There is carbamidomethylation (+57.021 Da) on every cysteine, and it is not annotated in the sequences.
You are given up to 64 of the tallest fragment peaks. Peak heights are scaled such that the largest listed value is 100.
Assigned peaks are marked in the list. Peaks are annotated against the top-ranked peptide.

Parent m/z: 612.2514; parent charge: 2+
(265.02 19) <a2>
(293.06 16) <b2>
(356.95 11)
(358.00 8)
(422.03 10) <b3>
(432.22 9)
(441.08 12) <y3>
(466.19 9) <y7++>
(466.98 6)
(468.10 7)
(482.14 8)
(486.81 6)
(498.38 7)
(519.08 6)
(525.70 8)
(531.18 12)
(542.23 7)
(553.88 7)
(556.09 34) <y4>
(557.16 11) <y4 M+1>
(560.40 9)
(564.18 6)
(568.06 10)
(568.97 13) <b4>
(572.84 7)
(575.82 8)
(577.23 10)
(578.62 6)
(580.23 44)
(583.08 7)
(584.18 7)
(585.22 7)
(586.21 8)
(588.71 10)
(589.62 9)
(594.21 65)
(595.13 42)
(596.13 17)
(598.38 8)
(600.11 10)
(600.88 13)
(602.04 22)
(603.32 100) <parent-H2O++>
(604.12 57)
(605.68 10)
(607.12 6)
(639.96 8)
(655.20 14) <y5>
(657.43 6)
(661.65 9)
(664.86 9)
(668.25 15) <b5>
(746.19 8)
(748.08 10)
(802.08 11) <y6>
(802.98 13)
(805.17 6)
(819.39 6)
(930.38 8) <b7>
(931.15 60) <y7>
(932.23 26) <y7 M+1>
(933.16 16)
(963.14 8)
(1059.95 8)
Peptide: YEEM(+15.99)VDFM(+15.99)K, very high
Modifications: oxidation on M4 and oxidation on M8 | Chemical formula: C53H78N10O19S2 | Calculated mass: 1222.4886 Da | Precursor error: -0.3 ppm | Intensity explained: 37% | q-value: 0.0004 | Protein match: 14-3-3 domain-containing protein (KP509_31G032200, A0A8T2QWU1) | Residues: 23-31 | Stretches of unproven order: Y1-E2, M8-K9

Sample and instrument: The origin of the sample is Ceratopteris richardii. Sample details: run type: fraction series; material: frond extract; extract: native extract, size exclusion chromatography. Enzymatic digestion was performed using trypsin. MS used: Orbitrap Fusion. Low-resolution MS/MS; allow 0.5 m/z on fragment masses.